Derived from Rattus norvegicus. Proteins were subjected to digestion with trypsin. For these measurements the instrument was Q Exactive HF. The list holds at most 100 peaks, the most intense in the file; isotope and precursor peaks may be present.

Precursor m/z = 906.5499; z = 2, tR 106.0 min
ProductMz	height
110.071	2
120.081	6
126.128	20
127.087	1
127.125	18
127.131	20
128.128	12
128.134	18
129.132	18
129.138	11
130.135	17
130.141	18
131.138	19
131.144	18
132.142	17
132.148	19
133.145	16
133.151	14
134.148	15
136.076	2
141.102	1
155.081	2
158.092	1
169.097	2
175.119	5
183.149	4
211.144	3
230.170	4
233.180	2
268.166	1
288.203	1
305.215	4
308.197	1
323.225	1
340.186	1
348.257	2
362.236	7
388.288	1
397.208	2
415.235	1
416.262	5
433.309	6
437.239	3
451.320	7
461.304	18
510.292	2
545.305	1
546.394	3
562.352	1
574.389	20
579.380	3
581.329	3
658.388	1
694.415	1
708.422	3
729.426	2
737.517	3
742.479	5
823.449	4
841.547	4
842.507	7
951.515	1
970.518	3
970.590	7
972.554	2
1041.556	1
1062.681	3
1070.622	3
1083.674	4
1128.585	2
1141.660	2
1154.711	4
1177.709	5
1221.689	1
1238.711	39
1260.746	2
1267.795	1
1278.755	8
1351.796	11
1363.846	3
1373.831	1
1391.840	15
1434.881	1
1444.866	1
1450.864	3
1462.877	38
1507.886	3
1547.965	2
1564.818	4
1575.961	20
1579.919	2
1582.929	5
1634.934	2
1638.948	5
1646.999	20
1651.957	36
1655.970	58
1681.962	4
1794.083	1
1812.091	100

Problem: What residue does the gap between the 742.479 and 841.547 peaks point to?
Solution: The two peaks differ by 99.068; this matches valine (V), residue mass 99.068.

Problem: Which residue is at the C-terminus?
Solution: R = arginine.

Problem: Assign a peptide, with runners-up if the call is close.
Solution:
* [TMTpro]-GVLPAVELAIEQIR | 99%

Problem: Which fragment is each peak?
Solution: 126.128: tag reporter | 127.125: tag reporter | 127.131: tag reporter | 128.128: tag reporter | 128.134: tag reporter | 129.132: tag reporter | 129.138: tag reporter | 130.135: tag reporter | 130.141: tag reporter | 131.138: tag reporter | 131.144: tag reporter | 132.142: tag reporter | 132.148: tag reporter | 133.145: tag reporter | 133.151: tag reporter | 134.148: tag reporter | 158.092: y1-NH3 | 175.119: y1 | 268.166: internal PAV | 288.203: y2 | 305.215: cleaved tag | 362.236: b1 | 397.208: internal PAVE | 416.262: y3 | 433.309: a2 | 461.304: b2 | 510.292: internal PAVEL | 545.305: y4 | 546.394: a3 | 574.389: b3 | 581.329: internal PAVELA | 658.388: y5 | 729.426: y6 | 742.479: b5 | 841.547: b6 | 842.507: y7 | 970.590: b7 | 1070.622: y9 | 1083.674: b8 | 1141.660: y10 | 1154.711: b9 | 1221.689: y11-NH3 | 1238.711: y11 | 1267.795: b10 | 1351.796: y12 | 1450.864: y13 | 1812.091: precursor

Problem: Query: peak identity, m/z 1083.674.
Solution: The peak at m/z 1083.674 is assigned to b8, which represents the first 8 residues (GVLPAVEL), charge 1+.

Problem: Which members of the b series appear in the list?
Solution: b1, b2, b3, b5, b6, b7, b8, b9 and b10.